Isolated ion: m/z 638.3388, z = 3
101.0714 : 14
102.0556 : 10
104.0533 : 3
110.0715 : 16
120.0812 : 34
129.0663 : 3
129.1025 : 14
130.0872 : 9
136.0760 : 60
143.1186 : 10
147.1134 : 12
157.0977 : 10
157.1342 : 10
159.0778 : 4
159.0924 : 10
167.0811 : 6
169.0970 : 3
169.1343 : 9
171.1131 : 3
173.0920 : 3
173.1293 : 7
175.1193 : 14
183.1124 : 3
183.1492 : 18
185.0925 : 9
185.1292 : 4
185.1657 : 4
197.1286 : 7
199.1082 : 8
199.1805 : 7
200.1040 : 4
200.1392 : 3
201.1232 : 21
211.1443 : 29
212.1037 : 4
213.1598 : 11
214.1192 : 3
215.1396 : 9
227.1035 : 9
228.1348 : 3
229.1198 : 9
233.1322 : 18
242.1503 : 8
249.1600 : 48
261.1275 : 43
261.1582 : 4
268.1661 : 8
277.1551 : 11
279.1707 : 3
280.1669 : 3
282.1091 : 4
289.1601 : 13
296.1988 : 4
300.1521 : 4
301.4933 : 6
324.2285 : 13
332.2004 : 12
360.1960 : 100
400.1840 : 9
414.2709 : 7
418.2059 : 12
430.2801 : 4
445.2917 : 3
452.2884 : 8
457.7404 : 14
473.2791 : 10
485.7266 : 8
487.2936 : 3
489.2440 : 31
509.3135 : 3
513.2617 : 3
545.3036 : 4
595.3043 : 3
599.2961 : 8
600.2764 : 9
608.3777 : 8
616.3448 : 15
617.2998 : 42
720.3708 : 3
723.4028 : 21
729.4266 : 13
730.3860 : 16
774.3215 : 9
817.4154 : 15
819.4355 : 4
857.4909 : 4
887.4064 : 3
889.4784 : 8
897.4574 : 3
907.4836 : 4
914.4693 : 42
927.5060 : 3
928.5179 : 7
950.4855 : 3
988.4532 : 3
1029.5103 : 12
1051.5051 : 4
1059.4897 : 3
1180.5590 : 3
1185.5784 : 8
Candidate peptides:
1. YIPLIQGVDPSLQAENR, probability 90%
Modified residues: none; Calculated monoisotopic mass: 1912.0054 Da; Precursor mass error: -5.7 ppm; Explained intensity: 38%; Cleavages seen: 12 of 16; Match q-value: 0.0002; From protein: Disco interacting A (DIP2A, A0A8V0YF37); Location: 51-67; Organism: Gallus gallus; Measured neutral mass: 1911.995 Da; Stretches of unproven order: Y1-I2, P3-L4, I5-Q6, G7-V8
Ion assignments: immonium Y = 136.0760 | a2 = 249.1600 | y5 = 617.2998 | y8 = 914.4693 | y4 = 489.2440 | y6 = 730.3860 | y7 = 817.4154 | y8(2+) = 457.7404 | y1 = 175.1193 | immonium Q = 101.0714 | y2 = 289.1601 | internal IPL = 324.2285 | y9 = 1029.5103 | y3 = 418.2059 | b2 = 277.1551 | immonium E = 102.0556 | internal QGVD = 400.1840 | y5-17 = 600.2764 | y11 = 1185.5784 | internal PLIQGV = 608.3777 | y5-18 = 599.2961 | internal PLIQ = 452.2884 | y5-18(2+) = 300.1521 | y8-17 = 897.4574 | b4 = 487.2936
Likely also present: C(cam)DRVDQLTAQLADLAAR, 3+, precursor 639.33. Ions: y4 = 430.2801 | y5 = 545.3036 | y6 = 616.3448 | y7 = 729.4266 | b6 = 774.3215 | y8 = 857.4909 | b7 = 887.4064 | y9 = 928.5179 | b8 = 988.4532 | b9 = 1059.4897

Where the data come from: The sample: organism: Gallus gallus; fraction: high-pH fraction 7. Proteins were digested with trypsin. Fragmentation was carried out by HCD, with Q Exactive as the instrument.